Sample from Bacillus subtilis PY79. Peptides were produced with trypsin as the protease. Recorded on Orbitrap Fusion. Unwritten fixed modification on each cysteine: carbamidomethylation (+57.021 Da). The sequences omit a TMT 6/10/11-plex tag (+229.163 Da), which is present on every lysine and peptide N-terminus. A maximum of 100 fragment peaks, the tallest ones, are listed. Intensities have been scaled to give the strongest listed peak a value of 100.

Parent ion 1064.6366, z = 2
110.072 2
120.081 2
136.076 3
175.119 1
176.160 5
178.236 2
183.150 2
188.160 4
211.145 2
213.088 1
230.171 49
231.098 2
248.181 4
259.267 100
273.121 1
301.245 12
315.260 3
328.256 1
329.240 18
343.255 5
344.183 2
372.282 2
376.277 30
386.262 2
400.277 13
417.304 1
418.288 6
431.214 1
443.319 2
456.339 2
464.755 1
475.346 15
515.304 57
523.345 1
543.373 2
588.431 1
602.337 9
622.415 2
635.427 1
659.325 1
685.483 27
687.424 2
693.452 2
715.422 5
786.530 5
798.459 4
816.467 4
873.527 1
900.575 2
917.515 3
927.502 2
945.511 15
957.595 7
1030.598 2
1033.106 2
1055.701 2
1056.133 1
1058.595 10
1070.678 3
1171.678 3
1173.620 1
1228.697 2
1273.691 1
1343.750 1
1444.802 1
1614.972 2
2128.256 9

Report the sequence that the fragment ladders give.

From precursor m/z 1064.6366 and charge 2+, the neutral mass comes to 2127.259 Da.

y ions read from the C-terminal end; the starting point is water plus a proton (19.018):
y1 376.277: +357.259 = K(+229.16)
y2 475.346: +99.069 = V
y3 588.431: +113.085 = L/I
y4 685.483: +97.052 = P
y5 786.530: +101.047 = T
y6 900.575: +114.045 = N
y7 957.595: +57.020 = G
y8 1070.678: +113.083 = L/I
Delta mass, final y ion to intact peptide (MH+): 1057.59 = residues not identified by this step

The b ions, taken from the N-terminus, build up from a proton (1.007):
b1 329.240: +328.233 = V with the terminal +229.16
b2 400.277: +71.037 = A
b3 515.304: +115.027 = possibly D
b4 602.337: +87.033 = S
b5 715.422: +113.085 = L/I
b6 816.467: +101.045 = T
b7 945.511: +129.044 = E
b8 1058.595: +113.084 = L/I
b9 1171.678: +113.083 = L/I
b10 1228.697: +57.019 = G

That gives VA[115.027 Da]SLTELLGNTPLVK; these steps do not settle the rest. Each L may be isoleucine.

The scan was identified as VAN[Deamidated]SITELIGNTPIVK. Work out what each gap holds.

N[Deamidated] accounts for the 115.027 gap (calc. 115.027).
Total: 2127.256 Da calculated, 2127.259 Da from the precursor.

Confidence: 99%
Peak annotations:
| m/z | ion |
|---|---|
| 376.277 | y1 |
| 475.346 | y2 |
| 588.431 | y3 |
| 685.483 | y4 |
| 786.530 | y5 |
| 900.575 | y6 |
| 957.595 | y7 |
| 1070.678 | y8 |
| 329.240 | b1 |
| 400.277 | b2 |
| 515.304 | b3 |
| 602.337 | b4 |
| 715.422 | b5 |
| 816.467 | b6 |
| 945.511 | b7 |
| 1058.595 | b8 |
| 1171.678 | b9 |
| 1228.697 | b10 |
| 798.459 | b6-H2O |
| 927.502 | b7-H2O |
| 301.245 | a1 |
| 372.282 | a2 |
| 687.424 | a5 |
| 917.515 | a7 |
| 1030.598 | a8 |
| 1056.133 | precursor-NH3^2 |
| 2128.256 | precursor |
| 183.150 | internal-PI-CO |
| 211.145 | internal-PI |
| 213.088 | internal-TE-H2O |
| 231.098 | internal-TE |
| 273.121 | internal-GNT |
| 344.183 | internal-ITE |
| 431.214 | internal-SITE |
| 230.171 | intact tag |